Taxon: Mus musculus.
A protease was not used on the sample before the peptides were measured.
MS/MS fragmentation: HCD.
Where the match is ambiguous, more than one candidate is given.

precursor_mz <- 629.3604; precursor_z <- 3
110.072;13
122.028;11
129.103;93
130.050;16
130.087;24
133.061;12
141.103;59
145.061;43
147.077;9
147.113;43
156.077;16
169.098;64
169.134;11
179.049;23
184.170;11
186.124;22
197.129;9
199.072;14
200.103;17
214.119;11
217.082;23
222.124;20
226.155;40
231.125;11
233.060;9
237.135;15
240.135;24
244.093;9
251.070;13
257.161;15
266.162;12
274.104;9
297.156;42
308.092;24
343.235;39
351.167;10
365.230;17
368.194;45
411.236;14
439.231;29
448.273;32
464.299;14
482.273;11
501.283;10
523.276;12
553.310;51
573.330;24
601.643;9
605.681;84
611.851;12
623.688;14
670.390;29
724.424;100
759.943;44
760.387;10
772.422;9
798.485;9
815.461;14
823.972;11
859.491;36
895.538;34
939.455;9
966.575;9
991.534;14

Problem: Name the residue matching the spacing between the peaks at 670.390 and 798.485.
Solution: The gap is 128.095, which matches lysine (K), residue mass 128.095.

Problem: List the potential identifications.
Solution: APAQAPKGAQAPKGAQAPVK, probability 0.99

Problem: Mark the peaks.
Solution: [(129.103, "y(1)-18"), (130.087, "y(1)-17"), (141.103, "a(2)"), (147.113, "y(1)"), (169.098, "b(2)"), (169.134, "int(PV-28)"), (186.124, "int(KG)"), (197.129, "int(PV)"), (200.103, "int(AQ)"), (222.124, "b(3)-18"), (226.155, "int(PK)"), (240.135, "b(3)"), (257.161, "int(KGA)"), (297.156, "int(PAQ)"), (343.235, "y(3)"), (351.167, "b(4)-17"), (368.194, "b(4)"), (411.236, "a(5)"), (439.231, "b(5)"), (448.273, "y(9)(2+)"), (482.273, "int(PKGAQ)"), (553.310, "int(PKGAQA)"), (573.330, "y(18)(3+)"), (605.681, "y(19)(3+)"), (611.851, "y(13)(2+)"), (623.688, "parent-17(3+)"), (670.390, "y(7)"), (724.424, "y(15)(2+)"), (759.943, "y(16)(2+)"), (772.422, "b(17)(2+)"), (798.485, "y(8)"), (815.461, "y(17)-17(2+)"), (823.972, "y(17)(2+)"), (859.491, "y(18)(2+)"), (895.538, "y(9)"), (966.575, "y(10)"), (991.534, "b(11)")]